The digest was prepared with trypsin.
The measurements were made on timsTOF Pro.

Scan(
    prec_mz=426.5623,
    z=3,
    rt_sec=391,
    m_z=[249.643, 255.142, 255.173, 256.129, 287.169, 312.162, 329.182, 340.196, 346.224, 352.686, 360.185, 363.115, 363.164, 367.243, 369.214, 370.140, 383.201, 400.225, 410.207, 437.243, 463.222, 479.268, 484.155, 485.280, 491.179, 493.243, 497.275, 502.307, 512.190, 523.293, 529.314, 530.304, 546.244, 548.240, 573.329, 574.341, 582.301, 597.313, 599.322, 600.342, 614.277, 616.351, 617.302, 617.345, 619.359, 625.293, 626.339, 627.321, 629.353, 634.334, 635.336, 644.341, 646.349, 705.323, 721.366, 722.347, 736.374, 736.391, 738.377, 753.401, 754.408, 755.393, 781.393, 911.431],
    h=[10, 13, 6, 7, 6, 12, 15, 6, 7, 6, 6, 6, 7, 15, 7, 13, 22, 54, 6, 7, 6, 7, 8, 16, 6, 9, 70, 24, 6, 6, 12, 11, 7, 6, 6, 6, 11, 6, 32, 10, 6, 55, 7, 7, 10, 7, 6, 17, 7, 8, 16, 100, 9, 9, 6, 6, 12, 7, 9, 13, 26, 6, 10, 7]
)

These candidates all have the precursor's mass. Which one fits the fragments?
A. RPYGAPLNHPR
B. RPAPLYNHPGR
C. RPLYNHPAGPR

Option C.

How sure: 0.99
Fragment assignments: 255.142 y2-NH3; 312.162 y3-NH3; 367.243 b3; 383.201 y4-NH3; 400.225 y4; 497.275 y5; 502.307 a4; 530.304 b4; 616.351 a5; 617.302 y6-NH3; 626.339 b5-H2O; 627.321 b5-NH3; 634.334 y6; 644.341 b5; 722.347 int(PLYNHP); 753.401 a6; 781.393 b6; 911.431 y8